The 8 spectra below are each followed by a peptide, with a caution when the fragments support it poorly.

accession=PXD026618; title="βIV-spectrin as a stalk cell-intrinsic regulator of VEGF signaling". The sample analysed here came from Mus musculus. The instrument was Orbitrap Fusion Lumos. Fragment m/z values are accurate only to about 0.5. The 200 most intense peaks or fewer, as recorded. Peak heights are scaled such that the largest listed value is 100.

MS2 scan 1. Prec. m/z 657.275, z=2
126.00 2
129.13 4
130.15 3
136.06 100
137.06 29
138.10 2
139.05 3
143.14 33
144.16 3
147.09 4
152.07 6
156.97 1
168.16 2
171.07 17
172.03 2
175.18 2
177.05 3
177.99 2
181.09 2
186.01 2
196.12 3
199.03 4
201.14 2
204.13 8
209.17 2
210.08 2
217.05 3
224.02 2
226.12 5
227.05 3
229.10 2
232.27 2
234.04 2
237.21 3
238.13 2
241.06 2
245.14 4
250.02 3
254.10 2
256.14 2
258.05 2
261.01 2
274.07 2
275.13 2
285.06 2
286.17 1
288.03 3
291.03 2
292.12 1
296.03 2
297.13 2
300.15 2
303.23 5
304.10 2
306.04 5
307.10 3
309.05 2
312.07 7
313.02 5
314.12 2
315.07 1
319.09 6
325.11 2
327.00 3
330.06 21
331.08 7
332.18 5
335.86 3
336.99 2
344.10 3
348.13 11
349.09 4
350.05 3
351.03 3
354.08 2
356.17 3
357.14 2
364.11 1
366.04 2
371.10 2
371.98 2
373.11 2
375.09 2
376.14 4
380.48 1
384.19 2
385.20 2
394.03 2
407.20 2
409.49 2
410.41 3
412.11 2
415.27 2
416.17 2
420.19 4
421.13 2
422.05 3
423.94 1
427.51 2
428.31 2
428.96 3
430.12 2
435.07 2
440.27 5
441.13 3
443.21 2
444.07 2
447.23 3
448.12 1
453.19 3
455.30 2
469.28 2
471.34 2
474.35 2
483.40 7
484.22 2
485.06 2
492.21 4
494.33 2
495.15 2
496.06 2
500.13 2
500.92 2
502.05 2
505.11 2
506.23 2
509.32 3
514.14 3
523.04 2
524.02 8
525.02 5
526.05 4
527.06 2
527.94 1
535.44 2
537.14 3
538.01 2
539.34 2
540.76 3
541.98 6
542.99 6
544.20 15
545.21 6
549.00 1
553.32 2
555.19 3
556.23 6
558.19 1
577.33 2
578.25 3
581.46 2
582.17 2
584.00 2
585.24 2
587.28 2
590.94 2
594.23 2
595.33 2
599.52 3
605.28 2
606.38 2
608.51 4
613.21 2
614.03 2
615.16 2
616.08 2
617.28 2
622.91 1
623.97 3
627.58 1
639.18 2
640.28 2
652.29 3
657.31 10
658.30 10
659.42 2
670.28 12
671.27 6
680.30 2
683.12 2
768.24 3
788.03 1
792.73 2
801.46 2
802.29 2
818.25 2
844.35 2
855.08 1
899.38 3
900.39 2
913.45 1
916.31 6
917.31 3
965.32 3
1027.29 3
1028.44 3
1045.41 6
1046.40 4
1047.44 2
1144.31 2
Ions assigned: 143.14 is a2, 147.09 is y1, 171.07 is b2, 319.09 is y3, 447.23 is y4, 544.20 is y5, 545.21 is y5 isotope, 670.28 is y7-H3PO4, 671.27 is y7-H3PO4 isotope, 768.24 is y7, 801.46 is y8-H3PO4, 899.38 is y8, 900.39 is y8 isotope, 916.31 is y9-H3PO4, 917.31 is y9-H3PO4 isotope, 1045.41 is y10-H3PO4, 1046.40 is y10-H3PO4 isotope
Match: AVEDMGS[+79.9663]PQTAK [firm]

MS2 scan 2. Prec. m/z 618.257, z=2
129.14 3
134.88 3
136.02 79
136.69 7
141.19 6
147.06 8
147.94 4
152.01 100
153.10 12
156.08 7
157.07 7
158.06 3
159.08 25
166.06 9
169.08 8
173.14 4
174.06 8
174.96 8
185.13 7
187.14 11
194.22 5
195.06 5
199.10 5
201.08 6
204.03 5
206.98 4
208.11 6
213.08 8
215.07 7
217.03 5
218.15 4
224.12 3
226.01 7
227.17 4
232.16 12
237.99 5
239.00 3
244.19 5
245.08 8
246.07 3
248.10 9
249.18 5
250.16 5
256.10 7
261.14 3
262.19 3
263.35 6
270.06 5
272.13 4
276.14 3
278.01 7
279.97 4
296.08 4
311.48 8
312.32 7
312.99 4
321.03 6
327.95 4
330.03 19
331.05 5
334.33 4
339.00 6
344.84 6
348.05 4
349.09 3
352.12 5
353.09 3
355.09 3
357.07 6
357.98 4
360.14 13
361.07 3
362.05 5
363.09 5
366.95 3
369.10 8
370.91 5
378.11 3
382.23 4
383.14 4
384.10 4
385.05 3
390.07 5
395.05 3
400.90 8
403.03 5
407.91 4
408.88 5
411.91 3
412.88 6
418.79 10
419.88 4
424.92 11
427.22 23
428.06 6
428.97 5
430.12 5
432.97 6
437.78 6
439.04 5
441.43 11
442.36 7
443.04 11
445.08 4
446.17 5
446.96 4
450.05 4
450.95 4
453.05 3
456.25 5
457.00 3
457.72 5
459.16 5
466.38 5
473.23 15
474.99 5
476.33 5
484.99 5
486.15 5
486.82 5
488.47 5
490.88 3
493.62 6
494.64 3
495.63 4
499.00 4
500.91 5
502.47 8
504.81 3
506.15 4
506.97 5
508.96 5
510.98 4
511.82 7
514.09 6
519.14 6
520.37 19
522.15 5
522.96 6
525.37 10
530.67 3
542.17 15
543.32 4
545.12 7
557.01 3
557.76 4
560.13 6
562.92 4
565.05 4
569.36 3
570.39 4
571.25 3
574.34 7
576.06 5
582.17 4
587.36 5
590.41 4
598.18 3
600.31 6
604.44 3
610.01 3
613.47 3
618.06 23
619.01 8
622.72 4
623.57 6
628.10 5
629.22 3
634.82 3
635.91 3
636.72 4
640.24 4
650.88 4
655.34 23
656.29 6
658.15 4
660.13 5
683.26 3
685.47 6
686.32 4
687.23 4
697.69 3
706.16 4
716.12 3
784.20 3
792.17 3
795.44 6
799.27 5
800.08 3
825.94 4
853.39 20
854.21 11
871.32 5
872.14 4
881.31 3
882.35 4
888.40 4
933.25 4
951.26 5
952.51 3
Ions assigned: 159.08 is a2, 169.08 is b2-H2O, 187.14 is b2, 232.16 is y2, 256.10 is b3-H3PO4, 360.14 is y3, 361.07 is y3 isotope, 473.23 is y4, 525.37 is y8++, 542.17 is y5-H3PO4, 543.32 is y5-H3PO4 isotope, 655.34 is y6-H3PO4, 656.29 is y6-H3PO4 isotope
Match: SVS[+79.9663]ELS[+79.9663]LQGR [good]; alternatively S[+79.9663]VSELS[+79.9663]LQGR [speculative]
The site of the modification is ambiguous.

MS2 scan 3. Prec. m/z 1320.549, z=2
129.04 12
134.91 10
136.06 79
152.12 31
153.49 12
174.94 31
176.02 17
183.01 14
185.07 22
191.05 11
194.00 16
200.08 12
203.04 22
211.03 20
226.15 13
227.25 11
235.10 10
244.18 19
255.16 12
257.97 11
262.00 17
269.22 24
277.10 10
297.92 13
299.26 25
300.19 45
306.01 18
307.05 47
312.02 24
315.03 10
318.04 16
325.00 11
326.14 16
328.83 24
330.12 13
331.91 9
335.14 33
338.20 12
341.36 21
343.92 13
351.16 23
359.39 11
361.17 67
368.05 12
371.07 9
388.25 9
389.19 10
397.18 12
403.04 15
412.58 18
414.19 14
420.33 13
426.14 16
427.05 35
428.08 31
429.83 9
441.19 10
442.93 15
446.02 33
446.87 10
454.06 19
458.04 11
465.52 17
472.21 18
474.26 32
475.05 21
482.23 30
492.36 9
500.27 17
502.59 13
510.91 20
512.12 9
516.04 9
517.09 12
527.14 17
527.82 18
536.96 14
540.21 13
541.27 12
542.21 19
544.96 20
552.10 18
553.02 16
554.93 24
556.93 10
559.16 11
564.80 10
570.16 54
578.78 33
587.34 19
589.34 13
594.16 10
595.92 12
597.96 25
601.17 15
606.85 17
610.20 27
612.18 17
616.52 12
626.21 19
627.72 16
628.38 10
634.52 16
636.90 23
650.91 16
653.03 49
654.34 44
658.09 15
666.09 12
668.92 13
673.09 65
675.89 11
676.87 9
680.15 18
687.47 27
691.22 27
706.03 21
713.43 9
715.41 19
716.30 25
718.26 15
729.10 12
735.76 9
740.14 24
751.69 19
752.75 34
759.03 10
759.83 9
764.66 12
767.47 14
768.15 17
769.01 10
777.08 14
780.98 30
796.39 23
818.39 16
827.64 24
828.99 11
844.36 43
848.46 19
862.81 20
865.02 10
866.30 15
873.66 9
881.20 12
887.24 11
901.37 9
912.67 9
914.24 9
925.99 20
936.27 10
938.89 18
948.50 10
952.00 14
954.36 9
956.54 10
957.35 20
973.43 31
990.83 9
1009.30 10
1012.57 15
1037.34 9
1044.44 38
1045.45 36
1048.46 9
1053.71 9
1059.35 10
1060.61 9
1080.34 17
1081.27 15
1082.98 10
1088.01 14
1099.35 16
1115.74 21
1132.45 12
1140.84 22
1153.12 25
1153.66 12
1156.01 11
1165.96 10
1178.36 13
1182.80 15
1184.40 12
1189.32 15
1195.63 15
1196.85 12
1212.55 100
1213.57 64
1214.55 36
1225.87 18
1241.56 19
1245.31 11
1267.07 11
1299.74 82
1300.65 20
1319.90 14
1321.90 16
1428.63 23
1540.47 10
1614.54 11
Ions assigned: 174.94 is y1 or a2, 185.07 is b2-H2O, 203.04 is b2, 318.04 is b3, 361.17 is y3, 446.02 is b4, 446.87 is b4 isotope, 474.26 is y4, 527.14 is b5-H2O, 587.34 is y5, 715.41 is y6, 716.30 is a7, 844.36 is y7, 973.43 is y8, 1009.30 is b9-NH3, 1044.44 is y9, 1212.55 is y11, 1213.57 is y11 isotope, 1299.74 is y12, 1300.65 is y12 isotope, 1428.63 is y13
Match: DSDQVAQS[+79.9663]DGEESPAAEEQLLGER [good]

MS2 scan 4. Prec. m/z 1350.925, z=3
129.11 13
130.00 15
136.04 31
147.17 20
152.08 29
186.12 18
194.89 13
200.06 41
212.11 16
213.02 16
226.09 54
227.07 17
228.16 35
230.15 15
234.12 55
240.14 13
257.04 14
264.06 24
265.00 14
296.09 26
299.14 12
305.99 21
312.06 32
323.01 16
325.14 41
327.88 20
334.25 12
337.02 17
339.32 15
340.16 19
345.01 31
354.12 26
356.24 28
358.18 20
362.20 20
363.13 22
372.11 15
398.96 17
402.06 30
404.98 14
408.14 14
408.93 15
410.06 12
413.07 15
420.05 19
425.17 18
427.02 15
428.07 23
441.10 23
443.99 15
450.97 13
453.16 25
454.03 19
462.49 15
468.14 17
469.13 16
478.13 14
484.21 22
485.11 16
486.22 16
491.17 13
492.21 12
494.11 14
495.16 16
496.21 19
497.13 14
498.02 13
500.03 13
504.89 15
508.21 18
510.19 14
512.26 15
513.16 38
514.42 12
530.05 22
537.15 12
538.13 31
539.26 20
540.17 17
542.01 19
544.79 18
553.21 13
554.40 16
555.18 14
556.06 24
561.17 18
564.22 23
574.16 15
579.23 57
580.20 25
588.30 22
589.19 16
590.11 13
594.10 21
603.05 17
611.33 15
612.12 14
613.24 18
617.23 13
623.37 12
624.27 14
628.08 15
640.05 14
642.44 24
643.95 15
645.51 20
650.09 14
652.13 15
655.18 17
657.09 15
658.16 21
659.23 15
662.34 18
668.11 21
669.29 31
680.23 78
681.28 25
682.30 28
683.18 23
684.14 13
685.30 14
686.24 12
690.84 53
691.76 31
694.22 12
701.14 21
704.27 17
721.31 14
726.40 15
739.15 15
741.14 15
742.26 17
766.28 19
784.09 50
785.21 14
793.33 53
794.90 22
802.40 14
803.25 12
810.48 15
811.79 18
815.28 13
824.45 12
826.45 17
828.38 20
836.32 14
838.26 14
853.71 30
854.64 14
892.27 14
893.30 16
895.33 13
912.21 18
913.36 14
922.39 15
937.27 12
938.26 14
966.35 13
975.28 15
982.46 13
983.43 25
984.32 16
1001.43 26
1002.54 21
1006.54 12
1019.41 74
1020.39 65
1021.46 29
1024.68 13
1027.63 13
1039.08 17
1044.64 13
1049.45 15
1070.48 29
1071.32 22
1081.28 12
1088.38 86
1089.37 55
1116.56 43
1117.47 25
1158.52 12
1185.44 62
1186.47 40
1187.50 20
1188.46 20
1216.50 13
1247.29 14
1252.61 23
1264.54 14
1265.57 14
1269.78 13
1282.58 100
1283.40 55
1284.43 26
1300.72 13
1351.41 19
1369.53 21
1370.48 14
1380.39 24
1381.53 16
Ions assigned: nothing assigned
Match: unknown

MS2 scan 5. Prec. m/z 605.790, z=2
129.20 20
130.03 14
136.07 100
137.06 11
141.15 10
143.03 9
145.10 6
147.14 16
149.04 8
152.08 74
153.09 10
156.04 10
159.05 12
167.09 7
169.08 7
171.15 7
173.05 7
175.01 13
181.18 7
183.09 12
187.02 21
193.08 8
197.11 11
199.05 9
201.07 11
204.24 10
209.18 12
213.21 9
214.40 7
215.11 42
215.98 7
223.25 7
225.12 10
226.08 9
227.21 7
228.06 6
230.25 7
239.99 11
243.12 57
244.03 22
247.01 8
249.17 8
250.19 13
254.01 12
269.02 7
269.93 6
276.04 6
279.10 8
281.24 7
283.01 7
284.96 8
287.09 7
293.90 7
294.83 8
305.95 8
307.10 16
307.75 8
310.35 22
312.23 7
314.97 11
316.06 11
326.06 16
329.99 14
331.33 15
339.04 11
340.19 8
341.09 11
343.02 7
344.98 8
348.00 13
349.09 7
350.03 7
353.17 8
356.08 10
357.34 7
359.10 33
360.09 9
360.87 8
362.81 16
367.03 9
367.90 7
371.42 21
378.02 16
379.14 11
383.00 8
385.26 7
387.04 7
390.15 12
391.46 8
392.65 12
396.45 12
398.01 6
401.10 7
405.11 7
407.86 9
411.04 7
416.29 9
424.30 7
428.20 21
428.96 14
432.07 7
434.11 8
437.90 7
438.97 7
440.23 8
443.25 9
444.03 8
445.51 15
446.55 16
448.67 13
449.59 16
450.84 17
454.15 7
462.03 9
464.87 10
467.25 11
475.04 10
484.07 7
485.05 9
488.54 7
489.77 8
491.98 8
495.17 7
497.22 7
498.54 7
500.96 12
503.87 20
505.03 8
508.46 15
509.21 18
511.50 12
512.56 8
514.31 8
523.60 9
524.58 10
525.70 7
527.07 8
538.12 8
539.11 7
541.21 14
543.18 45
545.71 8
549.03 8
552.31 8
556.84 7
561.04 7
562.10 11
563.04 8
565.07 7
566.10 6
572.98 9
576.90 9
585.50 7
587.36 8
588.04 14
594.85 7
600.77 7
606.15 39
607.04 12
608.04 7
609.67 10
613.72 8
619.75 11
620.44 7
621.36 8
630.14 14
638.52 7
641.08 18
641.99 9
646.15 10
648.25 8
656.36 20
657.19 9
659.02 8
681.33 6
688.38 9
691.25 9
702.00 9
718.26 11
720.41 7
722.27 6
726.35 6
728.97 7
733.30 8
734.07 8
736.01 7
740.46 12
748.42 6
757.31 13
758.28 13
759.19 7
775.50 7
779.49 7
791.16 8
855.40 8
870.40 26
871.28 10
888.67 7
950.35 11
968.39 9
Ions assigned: 175.01 is y1, 215.11 is a2, 225.12 is b2-H2O, 243.12 is b2, 356.08 is b3, 359.10 is y3, 360.09 is y3 isotope, 428.20 is y4-H3PO4 or y7++, 543.18 is y5-H3PO4, 552.31 is b5-H2O, 641.08 is y5, 641.99 is y5 isotope, 656.36 is y6-H3PO4, 657.19 is y6-H3PO4 isotope, 757.31 is y7-H3PO4, 855.40 is y7, 870.40 is y8-H3PO4, 871.28 is y8-H3PO4 isotope, 968.39 is y8
Match: LELTIDS[+79.9663]PSR [good]; alternatively LELTIDSPS[+79.9663]R [speculative]
The site of the modification is ambiguous.

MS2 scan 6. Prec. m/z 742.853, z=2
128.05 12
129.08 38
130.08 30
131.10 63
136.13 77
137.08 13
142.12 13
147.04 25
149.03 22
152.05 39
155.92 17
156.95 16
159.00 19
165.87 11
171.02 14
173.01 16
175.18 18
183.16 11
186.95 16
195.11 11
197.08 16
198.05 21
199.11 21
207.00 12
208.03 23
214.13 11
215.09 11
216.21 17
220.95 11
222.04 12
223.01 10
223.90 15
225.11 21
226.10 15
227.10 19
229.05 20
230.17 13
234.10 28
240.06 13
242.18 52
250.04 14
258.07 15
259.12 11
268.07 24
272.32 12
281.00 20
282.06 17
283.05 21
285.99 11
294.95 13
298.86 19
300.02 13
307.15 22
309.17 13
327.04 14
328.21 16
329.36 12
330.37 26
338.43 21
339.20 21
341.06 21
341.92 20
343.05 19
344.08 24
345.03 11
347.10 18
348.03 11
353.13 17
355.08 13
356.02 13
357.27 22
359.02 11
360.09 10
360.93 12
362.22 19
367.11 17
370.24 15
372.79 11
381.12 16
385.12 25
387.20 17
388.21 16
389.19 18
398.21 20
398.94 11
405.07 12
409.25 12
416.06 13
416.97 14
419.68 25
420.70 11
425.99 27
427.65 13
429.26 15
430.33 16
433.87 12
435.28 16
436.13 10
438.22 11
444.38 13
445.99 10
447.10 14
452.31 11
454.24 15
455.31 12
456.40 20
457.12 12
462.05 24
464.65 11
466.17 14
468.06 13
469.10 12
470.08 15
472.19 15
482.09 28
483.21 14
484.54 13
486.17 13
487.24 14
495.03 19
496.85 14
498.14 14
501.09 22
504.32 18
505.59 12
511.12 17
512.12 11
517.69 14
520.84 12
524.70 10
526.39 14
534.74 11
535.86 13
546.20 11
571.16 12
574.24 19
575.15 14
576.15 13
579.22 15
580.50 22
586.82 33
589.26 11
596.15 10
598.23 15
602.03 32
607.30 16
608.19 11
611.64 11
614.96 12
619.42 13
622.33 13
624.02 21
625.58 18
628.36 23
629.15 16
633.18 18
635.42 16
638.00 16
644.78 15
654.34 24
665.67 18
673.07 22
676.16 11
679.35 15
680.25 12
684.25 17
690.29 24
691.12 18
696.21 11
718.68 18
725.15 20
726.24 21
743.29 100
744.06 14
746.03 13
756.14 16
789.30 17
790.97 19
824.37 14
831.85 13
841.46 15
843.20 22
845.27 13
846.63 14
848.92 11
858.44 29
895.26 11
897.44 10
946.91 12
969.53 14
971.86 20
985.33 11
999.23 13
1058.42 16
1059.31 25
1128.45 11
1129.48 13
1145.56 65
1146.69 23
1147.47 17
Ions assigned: 129.08 is y1-H2O, 147.04 is y1, 214.13 is a2, 225.11 is b2-NH3, 234.10 is y2, 242.18 is b2, 347.10 is y3, 398.21 is b4-H2O, 598.23 is b6-H3PO4, 690.29 is y6, 696.21 is b6, 789.30 is y7, 858.44 is y8-H3PO4, 1145.56 is y11-H3PO4, 1146.69 is y11-H3PO4 isotope
Match: IQSSLS[+79.9663]VNNDISK [tentative]; alternatively IQSS[+79.9663]LSVNNDISK [speculative]; alternatively IQS[+79.9663]SLSVNNDISK [speculative]
The site of the modification is ambiguous.

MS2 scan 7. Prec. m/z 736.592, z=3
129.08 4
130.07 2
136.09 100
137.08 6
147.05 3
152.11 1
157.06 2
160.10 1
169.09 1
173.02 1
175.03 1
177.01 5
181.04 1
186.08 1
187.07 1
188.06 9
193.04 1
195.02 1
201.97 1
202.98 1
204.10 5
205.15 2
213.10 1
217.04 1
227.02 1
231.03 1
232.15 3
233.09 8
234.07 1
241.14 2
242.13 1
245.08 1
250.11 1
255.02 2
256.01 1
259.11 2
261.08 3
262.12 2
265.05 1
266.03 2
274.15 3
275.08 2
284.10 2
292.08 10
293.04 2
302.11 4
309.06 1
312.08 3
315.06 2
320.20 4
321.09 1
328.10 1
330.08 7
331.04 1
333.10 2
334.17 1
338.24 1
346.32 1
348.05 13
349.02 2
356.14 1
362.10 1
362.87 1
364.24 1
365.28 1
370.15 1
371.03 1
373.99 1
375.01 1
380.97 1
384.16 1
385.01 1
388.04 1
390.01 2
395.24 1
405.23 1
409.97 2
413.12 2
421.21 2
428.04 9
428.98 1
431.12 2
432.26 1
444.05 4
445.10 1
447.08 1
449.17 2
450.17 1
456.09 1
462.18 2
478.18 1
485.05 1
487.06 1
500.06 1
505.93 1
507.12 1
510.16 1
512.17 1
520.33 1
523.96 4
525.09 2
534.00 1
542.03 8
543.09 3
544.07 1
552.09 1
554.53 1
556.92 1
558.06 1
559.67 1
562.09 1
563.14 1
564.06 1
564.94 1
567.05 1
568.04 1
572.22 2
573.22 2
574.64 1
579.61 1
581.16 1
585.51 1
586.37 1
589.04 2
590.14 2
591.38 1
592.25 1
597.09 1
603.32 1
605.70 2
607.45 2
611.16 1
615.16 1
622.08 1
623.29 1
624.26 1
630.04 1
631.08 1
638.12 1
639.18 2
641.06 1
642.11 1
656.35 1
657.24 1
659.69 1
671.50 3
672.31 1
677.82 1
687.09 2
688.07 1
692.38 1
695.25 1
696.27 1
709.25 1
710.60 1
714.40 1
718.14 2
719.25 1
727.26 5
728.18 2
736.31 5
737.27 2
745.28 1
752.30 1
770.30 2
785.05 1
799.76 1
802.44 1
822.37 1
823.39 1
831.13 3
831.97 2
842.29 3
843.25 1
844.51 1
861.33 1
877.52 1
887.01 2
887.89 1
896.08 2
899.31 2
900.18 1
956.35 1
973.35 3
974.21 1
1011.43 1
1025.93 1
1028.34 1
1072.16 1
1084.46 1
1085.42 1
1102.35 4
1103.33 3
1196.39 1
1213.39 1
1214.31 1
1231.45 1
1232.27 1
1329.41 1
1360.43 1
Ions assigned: 129.08 is y1-H2O, 136.09 is immonium Y, 147.05 is y1, 204.10 is y2, 320.20 is b3-H3PO4, 390.01 is a3, 462.18 is y4, 590.14 is y5, 727.26 is y6, 728.18 is y6 isotope, 842.29 is y7, 843.25 is y7 isotope, 973.35 is y8, 974.21 is y8 isotope, 1102.35 is y9, 1103.33 is y9 isotope
Match: SS[+79.9663]YEGDEEEEMDHQEEGK [fair]; alternatively S[+79.9663]SYEGDEEEEMDHQEEGK [speculative]
The site of the modification is ambiguous.

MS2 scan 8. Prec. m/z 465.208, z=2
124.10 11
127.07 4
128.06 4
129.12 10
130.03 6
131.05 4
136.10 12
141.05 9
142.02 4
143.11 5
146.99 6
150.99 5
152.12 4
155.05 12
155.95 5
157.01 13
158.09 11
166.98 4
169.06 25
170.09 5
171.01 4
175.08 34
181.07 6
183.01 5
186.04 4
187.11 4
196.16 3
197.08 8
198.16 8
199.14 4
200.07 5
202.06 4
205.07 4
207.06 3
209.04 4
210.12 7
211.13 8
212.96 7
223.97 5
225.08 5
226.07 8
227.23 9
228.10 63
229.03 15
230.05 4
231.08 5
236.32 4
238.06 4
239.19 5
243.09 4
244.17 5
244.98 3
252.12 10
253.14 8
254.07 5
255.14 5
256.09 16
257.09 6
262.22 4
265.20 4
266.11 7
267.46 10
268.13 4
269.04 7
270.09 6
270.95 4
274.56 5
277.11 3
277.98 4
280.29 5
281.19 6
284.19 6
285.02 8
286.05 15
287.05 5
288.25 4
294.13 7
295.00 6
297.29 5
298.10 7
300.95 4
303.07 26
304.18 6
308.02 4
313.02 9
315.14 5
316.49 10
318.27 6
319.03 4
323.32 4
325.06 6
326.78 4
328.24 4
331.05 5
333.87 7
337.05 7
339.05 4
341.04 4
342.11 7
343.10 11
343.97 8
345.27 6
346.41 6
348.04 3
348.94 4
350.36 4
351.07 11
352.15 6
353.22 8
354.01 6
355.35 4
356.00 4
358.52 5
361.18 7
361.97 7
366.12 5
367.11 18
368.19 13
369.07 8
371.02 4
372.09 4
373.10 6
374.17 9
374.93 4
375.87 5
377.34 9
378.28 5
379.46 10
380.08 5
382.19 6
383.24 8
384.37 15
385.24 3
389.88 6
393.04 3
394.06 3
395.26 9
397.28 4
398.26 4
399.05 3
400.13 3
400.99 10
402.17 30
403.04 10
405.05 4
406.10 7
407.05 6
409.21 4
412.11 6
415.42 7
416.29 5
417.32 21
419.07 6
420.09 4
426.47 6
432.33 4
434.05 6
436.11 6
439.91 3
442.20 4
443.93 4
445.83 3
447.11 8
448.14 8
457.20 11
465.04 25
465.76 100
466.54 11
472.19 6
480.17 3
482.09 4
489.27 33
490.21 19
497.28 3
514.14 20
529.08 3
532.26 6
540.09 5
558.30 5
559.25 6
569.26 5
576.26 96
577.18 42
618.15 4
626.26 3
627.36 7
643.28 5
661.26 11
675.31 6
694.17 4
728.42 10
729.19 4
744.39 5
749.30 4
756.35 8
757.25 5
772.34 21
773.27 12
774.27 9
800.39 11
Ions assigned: 157.01 is b2-H3PO4, 175.08 is y1, 228.10 is y2-H2O, 256.09 is b3-H3PO4, 303.07 is y3, 343.10 is b4-H3PO4, 402.17 is y4, 403.04 is y4 isotope, 489.27 is y5, 576.26 is y6, 577.18 is y6 isotope, 675.31 is y7, 744.39 is y8-H3PO4
Match: SS[+79.9663]VSSVGAR [tentative]; alternatively S[+79.9663]SVSSVGAR [tentative]
The site of the modification is ambiguous.